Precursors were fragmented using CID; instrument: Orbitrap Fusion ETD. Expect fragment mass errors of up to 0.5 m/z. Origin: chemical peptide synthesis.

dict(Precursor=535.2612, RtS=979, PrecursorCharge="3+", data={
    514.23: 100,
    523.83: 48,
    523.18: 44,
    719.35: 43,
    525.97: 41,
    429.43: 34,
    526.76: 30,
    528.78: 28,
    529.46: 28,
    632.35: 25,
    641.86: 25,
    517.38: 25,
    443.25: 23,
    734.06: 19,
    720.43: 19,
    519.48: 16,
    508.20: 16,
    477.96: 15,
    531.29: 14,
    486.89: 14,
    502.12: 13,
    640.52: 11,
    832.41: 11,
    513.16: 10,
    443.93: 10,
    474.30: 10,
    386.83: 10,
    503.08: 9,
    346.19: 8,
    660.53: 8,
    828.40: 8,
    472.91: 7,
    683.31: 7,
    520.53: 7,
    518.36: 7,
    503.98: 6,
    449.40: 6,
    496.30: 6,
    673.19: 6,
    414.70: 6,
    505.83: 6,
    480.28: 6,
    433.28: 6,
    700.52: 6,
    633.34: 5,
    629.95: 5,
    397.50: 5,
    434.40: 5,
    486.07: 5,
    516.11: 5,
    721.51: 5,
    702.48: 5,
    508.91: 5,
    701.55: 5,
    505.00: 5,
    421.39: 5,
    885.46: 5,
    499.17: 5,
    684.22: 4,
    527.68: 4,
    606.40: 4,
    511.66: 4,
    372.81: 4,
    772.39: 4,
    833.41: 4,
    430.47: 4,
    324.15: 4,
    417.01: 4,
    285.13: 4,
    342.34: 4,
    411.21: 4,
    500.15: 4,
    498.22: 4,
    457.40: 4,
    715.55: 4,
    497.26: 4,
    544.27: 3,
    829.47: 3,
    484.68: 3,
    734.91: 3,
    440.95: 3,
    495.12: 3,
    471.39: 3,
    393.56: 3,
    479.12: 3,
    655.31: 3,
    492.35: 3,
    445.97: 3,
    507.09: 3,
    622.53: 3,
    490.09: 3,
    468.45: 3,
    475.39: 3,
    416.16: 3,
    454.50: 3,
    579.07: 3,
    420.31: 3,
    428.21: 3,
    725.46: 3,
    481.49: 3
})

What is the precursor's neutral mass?
1602.762 Da. Working: subtract the proton mass 1.00728 from the m/z, then multiply by 3.

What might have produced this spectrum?
HM(ox)MKEVLSTGQGNR, good; else HMM(ox)KEVLSTGQGNR, speculative

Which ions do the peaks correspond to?
y3 = 346.19, y4 = 474.30, y5 = 531.29, y6 = 632.35, y7 = 719.35, y8 = 832.41, y13²⁺ = 734.06, b2 = 285.13, b3 = 416.16, b4 = 544.27, b6 = 772.39, b6²⁺ = 386.83, b7 = 885.46, b7²⁺ = 443.25, b8²⁺ = 486.89, y5-NH3 = 514.23, b8-H2O²⁺ = 477.96, precursor-H2O³⁺ = 529.46, y4+i = 475.39, y6+i = 633.34, y7+i = 720.43, y8+i = 833.41

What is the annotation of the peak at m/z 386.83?
m/z 386.83 is due to b6²⁺, that is, the first 6 residues (HMMKEV), charge 2+.